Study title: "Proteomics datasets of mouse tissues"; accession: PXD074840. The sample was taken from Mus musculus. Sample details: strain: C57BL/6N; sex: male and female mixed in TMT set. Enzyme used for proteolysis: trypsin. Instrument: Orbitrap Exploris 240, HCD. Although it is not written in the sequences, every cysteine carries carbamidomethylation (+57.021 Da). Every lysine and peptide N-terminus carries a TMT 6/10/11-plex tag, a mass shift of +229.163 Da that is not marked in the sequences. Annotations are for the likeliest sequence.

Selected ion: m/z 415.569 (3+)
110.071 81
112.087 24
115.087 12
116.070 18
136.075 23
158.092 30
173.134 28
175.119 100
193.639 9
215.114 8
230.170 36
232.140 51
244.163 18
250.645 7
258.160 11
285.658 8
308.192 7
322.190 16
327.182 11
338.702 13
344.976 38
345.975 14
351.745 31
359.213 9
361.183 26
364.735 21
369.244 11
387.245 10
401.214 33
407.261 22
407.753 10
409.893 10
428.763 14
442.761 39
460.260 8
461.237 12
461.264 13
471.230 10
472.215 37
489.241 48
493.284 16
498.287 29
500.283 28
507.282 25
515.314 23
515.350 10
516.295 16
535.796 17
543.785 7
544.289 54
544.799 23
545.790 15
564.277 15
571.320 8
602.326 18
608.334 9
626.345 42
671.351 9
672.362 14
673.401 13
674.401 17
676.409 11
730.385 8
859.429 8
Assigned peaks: y1+ +R 175.119, y2+ +G 232.140, y3+ +E 361.183, y4+ +Q 489.241, y5+ +I 602.326, y6+ +Q 730.385, y7+ +E 859.429, b1++ +R 193.639, b2+ +E 515.314, b2++ 258.160, b3++ +Q 322.190, b5++ +IQ 442.761, b6++ +E 507.282, b7++ +G 535.796, y1-NH3+ 158.092, y2-NH3+ 215.114, y4-H2O+ 471.230, y4-NH3+ 472.215, b2-NH3+ 498.287, b3-NH3+ 626.345, precursor-NH3+++ 409.893, imm(R-NH3) 112.087, cleaved tag 230.170
Best hit: REQIQEGR, almost certain, 99%
PTMs: only the fixed ones | Molecular formula: C48[13C]4H90N17[15N]O17 | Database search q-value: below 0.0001 | Precursor neutral mass: 1243.685 Da | Order not shown by the fragments: none